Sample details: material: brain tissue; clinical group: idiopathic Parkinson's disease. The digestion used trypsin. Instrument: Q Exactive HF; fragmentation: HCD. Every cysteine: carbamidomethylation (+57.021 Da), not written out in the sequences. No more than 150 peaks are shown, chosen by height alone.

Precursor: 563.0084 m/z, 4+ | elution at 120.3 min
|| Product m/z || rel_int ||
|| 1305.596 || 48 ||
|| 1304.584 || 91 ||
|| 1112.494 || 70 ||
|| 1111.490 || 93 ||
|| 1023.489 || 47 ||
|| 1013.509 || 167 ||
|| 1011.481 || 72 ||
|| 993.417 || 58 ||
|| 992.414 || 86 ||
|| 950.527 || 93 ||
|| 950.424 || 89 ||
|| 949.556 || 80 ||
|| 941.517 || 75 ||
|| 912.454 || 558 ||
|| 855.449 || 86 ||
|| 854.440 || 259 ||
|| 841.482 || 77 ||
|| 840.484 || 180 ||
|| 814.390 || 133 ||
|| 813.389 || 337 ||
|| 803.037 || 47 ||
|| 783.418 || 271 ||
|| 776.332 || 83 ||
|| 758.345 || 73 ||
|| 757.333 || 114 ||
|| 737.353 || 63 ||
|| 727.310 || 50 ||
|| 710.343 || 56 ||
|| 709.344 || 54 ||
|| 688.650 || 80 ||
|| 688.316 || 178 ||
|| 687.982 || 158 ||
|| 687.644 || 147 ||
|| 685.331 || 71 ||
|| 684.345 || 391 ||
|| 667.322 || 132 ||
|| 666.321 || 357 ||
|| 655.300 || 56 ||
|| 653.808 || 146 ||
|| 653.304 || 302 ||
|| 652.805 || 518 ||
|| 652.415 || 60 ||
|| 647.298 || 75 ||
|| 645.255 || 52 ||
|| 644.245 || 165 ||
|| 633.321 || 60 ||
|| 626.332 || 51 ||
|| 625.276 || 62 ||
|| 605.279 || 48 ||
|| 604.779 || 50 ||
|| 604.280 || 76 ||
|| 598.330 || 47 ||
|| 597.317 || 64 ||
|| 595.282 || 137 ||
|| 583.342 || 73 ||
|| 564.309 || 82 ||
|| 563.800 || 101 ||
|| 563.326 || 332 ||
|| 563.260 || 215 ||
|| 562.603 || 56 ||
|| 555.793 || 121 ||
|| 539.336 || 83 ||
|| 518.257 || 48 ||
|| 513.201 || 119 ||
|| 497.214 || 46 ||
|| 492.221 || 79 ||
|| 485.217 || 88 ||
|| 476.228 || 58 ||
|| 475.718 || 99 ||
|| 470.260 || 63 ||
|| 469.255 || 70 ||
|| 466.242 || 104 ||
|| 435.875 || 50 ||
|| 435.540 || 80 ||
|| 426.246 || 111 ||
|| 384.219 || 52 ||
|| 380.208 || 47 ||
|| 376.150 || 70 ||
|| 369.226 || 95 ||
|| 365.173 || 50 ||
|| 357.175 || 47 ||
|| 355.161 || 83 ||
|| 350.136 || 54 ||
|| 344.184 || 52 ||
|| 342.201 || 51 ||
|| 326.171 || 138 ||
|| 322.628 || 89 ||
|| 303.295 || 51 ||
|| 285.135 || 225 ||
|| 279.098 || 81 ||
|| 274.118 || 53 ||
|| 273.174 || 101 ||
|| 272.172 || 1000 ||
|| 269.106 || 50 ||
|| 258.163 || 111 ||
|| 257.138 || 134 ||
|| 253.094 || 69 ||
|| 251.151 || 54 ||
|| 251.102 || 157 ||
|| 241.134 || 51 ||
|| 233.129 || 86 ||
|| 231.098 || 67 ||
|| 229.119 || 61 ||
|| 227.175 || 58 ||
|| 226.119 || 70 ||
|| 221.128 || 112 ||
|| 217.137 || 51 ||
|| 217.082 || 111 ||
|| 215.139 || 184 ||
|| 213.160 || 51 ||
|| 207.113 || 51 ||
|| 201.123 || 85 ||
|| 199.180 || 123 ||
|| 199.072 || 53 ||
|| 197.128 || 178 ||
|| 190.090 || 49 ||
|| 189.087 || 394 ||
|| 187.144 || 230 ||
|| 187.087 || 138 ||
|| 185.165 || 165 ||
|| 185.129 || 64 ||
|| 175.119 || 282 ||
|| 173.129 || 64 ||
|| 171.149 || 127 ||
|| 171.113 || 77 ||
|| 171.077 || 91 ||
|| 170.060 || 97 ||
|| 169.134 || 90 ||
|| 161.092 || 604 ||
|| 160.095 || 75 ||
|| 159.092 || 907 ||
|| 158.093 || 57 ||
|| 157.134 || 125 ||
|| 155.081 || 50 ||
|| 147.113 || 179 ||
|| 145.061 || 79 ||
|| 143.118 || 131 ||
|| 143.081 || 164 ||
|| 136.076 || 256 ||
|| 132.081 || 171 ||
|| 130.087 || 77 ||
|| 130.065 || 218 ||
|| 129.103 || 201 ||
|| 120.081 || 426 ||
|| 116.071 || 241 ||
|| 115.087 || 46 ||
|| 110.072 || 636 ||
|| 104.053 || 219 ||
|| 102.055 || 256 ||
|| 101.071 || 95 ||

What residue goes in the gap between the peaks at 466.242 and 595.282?
A difference of 129.040 is observed; it matches glutamate (E), residue mass 129.043.

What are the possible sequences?
TSPYDHMLPGAEHFAEYAGR, 99%

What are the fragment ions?
- imm(E), 102.055
- imm(M), 104.053
- imm(H), 110.072
- imm(F), 120.081
- imm(Y), 136.076
- y1-NH3, 158.093
- a2, 161.092
- b2-H2O, 171.077
- y1, 175.119
- b2, 189.087
- b2 M+1, 190.090
- PGA internal, 226.119
- PGAE internal, 355.161
- PYD internal, 376.150
- y12³⁺, 435.540
- y12³⁺ M+1, 435.875
- y4, 466.242
- y8²⁺, 475.718
- AEHF internal, 485.217
- PGAEH internal, 492.221
- DHML internal, 497.214
- y5, 595.282
- y11²⁺, 604.280
- y11²⁺ M+1, 604.779
- y11²⁺ M+2, 605.279
- PYDHM internal, 644.245
- y12²⁺, 652.805
- y12²⁺ M+1, 653.304
- y12²⁺ M+2, 653.808
- y17³⁺, 655.300
- y6, 666.321
- y6 M+1, 667.322
- y18³⁺, 687.644
- y18³⁺ M+1, 687.982
- y18³⁺ M+2, 688.316
- y18³⁺ M+3, 688.650
- y13²⁺, 709.344
- PYDHML internal, 757.333
- y7, 813.389
- y7 M+1, 814.390
- y12, 1304.584
- y12 M+1, 1305.596